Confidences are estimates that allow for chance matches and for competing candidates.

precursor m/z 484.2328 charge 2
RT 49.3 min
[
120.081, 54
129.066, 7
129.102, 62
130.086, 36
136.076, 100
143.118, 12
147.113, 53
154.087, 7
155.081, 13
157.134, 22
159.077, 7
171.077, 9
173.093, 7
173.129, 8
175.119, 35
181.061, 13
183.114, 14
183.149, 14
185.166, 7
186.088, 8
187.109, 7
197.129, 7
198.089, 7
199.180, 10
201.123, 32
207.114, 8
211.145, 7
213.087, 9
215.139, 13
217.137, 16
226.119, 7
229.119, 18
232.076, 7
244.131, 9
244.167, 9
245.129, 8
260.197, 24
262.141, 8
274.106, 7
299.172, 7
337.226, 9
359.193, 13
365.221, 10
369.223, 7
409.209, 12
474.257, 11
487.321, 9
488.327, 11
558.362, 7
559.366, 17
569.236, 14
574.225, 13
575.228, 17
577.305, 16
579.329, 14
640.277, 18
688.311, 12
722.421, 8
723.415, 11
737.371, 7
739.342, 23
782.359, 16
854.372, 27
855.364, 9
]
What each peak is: 147.113 (y1) | 262.141 (y2) | 409.209 (y3) | 569.236 (y4) | 640.277 (y5) | 739.342 (y6) | 854.372 (y7) | 229.119 (b2) | 129.102 (y1-H2O) | 130.086 (y1-NH3) | 244.131 (y2-H2O) | 688.311 (b6-H2O) | 201.123 (a2) | 120.081 (imm F)
First choice: IDVAC[Carbamidomethyl]FDK (99%)
PTMs: carbamidomethylation on C5; Formula: C42H66N10O14S; Error: +3.1 ppm; Share of listed intensity explained: 37%; Bonds covered: 7 of 7; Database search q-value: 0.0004; Measured neutral mass: 966.451 Da; Order taken from the database: none

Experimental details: In terms of species, the sample is from Sporothrix sp. Protein cleavage by trypsin. Data were collected with HCD fragmentation on Orbitrap Exploris 480.